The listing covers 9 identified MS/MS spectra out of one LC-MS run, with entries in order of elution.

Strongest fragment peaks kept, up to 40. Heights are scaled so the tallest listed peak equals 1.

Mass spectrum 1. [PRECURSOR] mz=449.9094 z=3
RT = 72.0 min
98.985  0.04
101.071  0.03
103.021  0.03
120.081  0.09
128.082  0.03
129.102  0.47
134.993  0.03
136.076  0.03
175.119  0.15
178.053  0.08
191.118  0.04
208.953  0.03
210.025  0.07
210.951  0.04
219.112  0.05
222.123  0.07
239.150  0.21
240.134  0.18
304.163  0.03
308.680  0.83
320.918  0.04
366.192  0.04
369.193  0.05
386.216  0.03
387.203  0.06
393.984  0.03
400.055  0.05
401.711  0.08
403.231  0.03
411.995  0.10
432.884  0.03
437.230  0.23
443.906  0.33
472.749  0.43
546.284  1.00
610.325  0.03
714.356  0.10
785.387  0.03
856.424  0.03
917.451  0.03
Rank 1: QKFAAADGRVER
How sure: 99%
Next best: none in contention
Modified residues: none
Error: +0.6 ppm
Backbone bonds with an ion: 10 of 11
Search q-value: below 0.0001
From protein: Large ribosomal subunit protein bL31B (rpmE2, P66195)
Taxon: Staphylococcus aureus
Peak identities: 175.119 = y1, 304.163 = y2, 403.231 = y3, 308.680 = y5++, 366.192 = y6++, 401.711 = y7++, 437.230 = y8++, 472.749 = y9++, 546.284 = y10++, 610.325 = y11++, 785.387 = y7-NH3, 856.424 = y8-NH3, 239.150 = b2-H2O, 240.134 = b2-NH3, 120.081 = b2-H2O++, 386.216 = b3-H2O, 387.203 = b3-NH3, 714.356 = b7-H2O, 101.071 = a1, 443.906 = prec-H2O+++, 191.118 = internal FA-CO, 219.112 = internal FA

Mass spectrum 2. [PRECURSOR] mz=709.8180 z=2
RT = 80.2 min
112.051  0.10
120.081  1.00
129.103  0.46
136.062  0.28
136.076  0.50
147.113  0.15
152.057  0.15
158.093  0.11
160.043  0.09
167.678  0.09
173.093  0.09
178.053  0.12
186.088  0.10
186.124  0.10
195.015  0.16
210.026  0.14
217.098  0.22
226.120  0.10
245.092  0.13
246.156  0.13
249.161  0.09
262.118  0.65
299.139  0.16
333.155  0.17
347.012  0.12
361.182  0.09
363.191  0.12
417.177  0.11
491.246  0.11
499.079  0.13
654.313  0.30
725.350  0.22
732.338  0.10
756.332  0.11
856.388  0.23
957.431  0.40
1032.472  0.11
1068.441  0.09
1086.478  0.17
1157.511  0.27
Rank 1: FNAETMAYQTDK
How sure: 99%
Next best: none in contention
Modified residues: none
Error: +2.2 ppm
Backbone bonds with an ion: 10 of 11
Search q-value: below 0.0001
Peak identities: 147.113 = y1, 363.191 = y3, 491.246 = y4, 654.313 = y5, 725.350 = y6, 856.388 = y7, 957.431 = y8, 1086.478 = y9, 262.118 = b2, 333.155 = b3, 1157.511 = b10, 129.103 = y1-H2O, 245.092 = b2-NH3, 158.093 = internal NA-CO, 186.088 = internal NA, 120.081 = immonium F, 136.076 = immonium Y

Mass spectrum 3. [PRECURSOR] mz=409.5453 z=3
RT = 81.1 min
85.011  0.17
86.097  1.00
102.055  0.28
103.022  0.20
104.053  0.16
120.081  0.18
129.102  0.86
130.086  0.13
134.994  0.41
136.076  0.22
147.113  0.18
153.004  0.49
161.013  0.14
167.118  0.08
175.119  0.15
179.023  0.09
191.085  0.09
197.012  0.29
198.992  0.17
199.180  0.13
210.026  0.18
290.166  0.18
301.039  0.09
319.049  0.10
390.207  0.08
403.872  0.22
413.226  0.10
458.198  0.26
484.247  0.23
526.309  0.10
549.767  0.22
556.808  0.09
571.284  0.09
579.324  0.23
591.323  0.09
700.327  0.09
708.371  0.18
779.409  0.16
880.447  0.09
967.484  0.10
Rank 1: KMSTAEFREK
How sure: 99%
Next best: none in contention
Modified residues: none
Error: +1.3 ppm
Backbone bonds with an ion: 7 of 9
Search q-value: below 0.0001
Peak identities: 147.113 = y1, 579.324 = y4, 290.166 = y4++, 708.371 = y5, 779.409 = y6, 390.207 = y6++, 880.447 = y7, 967.484 = y8, 484.247 = y8++, 549.767 = y9++, 129.102 = y1-H2O, 130.086 = y1-NH3, 403.872 = prec-NH3+++, 102.055 = immonium E, 104.053 = immonium M, 120.081 = immonium F

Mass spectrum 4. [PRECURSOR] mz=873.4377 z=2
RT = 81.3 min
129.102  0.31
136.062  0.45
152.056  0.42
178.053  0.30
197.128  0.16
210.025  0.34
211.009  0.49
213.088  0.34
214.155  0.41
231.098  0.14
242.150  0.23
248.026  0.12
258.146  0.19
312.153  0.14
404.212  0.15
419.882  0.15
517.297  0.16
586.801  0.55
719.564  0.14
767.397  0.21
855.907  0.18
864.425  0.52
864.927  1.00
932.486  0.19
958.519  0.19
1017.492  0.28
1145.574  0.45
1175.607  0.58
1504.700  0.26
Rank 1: QLETEKSYSYLQEK
How sure: 90%
Next best: none in contention
Modified residues: none
Error: +5.1 ppm
Backbone bonds with an ion: 6 of 13
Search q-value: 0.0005
From protein: Small ribosomal subunit protein bS1 (rpsA, Q99U14)
Taxon: Staphylococcus aureus
Peak identities: 404.212 = y3, 517.297 = y4, 767.397 = y6, 1017.492 = y8, 1145.574 = y9, 1504.700 = y12, 242.150 = b2, 129.102 = y1-H2O, 258.146 = y2-H2O, 214.155 = a2, 864.425 = prec-H2O++, 864.927 = prec-NH3++, 213.088 = internal ET-H2O, 231.098 = internal ET

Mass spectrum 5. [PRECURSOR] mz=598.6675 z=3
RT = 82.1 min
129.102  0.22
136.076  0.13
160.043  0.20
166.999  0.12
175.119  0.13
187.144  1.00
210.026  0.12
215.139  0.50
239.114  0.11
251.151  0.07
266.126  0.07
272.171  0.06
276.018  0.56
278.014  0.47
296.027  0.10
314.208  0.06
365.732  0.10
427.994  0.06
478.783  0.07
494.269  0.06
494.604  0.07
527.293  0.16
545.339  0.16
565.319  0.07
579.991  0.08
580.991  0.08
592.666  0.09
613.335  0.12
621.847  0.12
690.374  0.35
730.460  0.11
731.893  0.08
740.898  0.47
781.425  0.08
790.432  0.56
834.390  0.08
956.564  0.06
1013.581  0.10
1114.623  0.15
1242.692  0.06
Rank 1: TLVTHQTGPEGKEIKR
How sure: 99%
Next best: none in contention
Modified residues: none
Error: +0.6 ppm
Backbone bonds with an ion: 10 of 15
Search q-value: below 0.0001
From protein: Succinate--CoA ligase [ADP-forming] subunit beta (sucC, P66871)
Taxon: Staphylococcus aureus
Peak identities: 175.119 = y1, 545.339 = y4, 730.460 = y6, 365.732 = y6++, 956.564 = y8, 478.783 = y8++, 1013.581 = y9, 1114.623 = y10, 1242.692 = y11, 621.847 = y11++, 690.374 = y12++, 740.898 = y13++, 494.269 = y13+++, 790.432 = y14++, 527.293 = y14+++, 215.139 = b2, 314.208 = b3, 781.425 = b7, 613.335 = y11-NH3++, 731.893 = y13-H2O++, 187.144 = a2, 592.666 = prec-H2O+++, 239.114 = internal TH, 266.126 = internal HQ, 494.604 = y13+++ isotope

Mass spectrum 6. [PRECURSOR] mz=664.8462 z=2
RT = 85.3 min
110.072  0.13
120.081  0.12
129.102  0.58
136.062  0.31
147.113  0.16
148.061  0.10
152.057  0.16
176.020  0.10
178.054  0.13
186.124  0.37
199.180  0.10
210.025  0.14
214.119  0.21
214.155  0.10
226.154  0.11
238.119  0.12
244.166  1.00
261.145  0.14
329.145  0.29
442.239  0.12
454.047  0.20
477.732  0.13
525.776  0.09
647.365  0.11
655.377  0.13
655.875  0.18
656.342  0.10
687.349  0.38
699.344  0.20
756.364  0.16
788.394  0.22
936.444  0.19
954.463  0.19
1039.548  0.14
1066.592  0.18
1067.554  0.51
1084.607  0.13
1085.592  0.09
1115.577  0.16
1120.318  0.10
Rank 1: NVDIVTPPQMSK
How sure: 90%
Next best: none in contention
Modified residues: none
Error: -2.1 ppm
Backbone bonds with an ion: 5 of 11
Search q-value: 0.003
Peak identities: 147.113 = y1, 687.349 = y6, 788.394 = y7, 1115.577 = y10, 214.119 = b2, 329.145 = b3, 129.102 = y1-H2O, 186.124 = a2

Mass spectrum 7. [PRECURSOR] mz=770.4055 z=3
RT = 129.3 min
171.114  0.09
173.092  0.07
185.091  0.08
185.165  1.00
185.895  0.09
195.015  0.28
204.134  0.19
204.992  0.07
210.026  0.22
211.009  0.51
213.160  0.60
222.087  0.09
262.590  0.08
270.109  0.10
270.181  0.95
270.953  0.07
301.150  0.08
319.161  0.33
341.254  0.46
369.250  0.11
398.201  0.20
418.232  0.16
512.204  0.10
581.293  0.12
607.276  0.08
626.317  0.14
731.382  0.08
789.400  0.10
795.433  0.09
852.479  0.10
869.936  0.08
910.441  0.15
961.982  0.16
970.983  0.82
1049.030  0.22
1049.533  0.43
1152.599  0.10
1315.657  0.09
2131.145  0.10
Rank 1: VIGVPGDKVEYKDDTLYVNGK
How sure: 90%
Next best: none in contention
Modified residues: none
Error: -0.2 ppm
Backbone bonds with an ion: 6 of 20
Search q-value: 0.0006
From protein: Signal peptidase I (spsB, A0A9N8IJ41)
Taxon: Staphylococcus aureus
Peak identities: 204.134 = y2, 1152.599 = y10, 1315.657 = y11, 970.983 = y17++, 1049.030 = y19++, 213.160 = b2, 270.181 = b3, 369.250 = b4, 301.150 = y3-NH3, 961.982 = y17-H2O++, 185.165 = a2, 341.254 = a4, 171.114 = internal IG, 270.109 = internal PGD, 398.201 = internal PGDK, 626.317 = internal PGDKVE, 1049.533 = y19++ isotope

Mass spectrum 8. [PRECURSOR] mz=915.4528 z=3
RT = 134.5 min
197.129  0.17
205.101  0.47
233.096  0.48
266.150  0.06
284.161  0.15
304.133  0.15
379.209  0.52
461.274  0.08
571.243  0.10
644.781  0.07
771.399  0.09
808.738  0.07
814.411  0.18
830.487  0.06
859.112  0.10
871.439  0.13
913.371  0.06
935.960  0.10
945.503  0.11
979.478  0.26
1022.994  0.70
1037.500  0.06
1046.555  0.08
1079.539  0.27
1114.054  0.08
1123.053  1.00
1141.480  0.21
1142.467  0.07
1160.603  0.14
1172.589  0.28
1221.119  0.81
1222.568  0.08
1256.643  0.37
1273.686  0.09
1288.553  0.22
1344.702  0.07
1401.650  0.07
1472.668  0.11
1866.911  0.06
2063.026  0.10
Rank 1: TMAPVSLSSEAEYQRGYGPLLDGFR
How sure: 90%
Next best: none in contention
Modified residues: none
Error: +3.3 ppm
Backbone bonds with an ion: 11 of 24
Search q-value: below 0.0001
From protein: Ornithine aminotransferase 2 (rocD2, P60297)
Taxon: Staphylococcus aureus
Peak identities: 379.209 = y3, 771.399 = y13++, 871.439 = y15++, 935.960 = y16++, 979.478 = y17++, 1022.994 = y18++, 1079.539 = y19++, 1123.053 = y20++, 1172.589 = y21++, 1221.119 = y22++, 814.411 = y22+++, 1256.643 = y23++, 233.096 = b2, 304.133 = b3, 1114.054 = y20-H2O++, 205.101 = a2, 197.129 = internal PV, 266.150 = internal PVS-H2O, 284.161 = internal PVS
Likely interfering peptide: MIDHGMNNVEFIAINTDGQALNLSK (3+), giving 461.274 = y4, 913.371 = b8, 945.503 = y9, 1046.555 = y10, 1141.480 = b10, 1160.603 = y11, 1273.686 = y12, 1288.553 = b11, 1472.668 = b13

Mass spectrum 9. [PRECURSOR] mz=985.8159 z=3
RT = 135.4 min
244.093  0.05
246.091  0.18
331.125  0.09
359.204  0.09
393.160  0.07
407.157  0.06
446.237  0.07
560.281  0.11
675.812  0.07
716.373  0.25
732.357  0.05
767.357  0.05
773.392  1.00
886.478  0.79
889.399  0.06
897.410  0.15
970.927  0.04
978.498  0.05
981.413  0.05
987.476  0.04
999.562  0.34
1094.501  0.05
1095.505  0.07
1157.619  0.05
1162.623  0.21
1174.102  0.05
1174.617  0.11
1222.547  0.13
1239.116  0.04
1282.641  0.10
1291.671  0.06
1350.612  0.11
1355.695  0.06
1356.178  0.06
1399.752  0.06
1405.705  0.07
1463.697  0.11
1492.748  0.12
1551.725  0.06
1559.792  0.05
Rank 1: MNFSESERLQQLSNEYILGGVNSPSR
How sure: 99%
Next best: none in contention
Modified residues: none
Error: +2.2 ppm
Backbone bonds with an ion: 18 of 25
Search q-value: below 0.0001
From protein: Glutamate-1-semialdehyde 2,1-aminomutase 2 (hemL2, Q99T15)
Taxon: Staphylococcus aureus
Peak identities: 359.204 = y3, 446.237 = y4, 560.281 = y5, 716.373 = y7, 773.392 = y8, 886.478 = y9, 999.562 = y10, 1162.623 = y11, 1291.671 = y12, 1405.705 = y13, 1492.748 = y14, 1174.102 = y21++, 1355.695 = y24++, 246.091 = b2, 393.160 = b3, 981.413 = b8, 1094.501 = b9, 1222.547 = b10, 1350.612 = b11, 675.812 = b11++, 1463.697 = b12, 732.357 = b12++, 897.410 = b15++, 767.357 = b13-NH3++, 244.093 = internal NE, 331.125 = internal SNE, 407.157 = internal NEY

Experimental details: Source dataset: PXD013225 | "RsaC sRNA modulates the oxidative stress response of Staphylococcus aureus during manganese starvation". The analysed material came from Staphylococcus aureus. Sample conditions: material: cytoplasmic proteins; method: label-free nanoLC-MS/MS. The proteins had been digested by trypsin.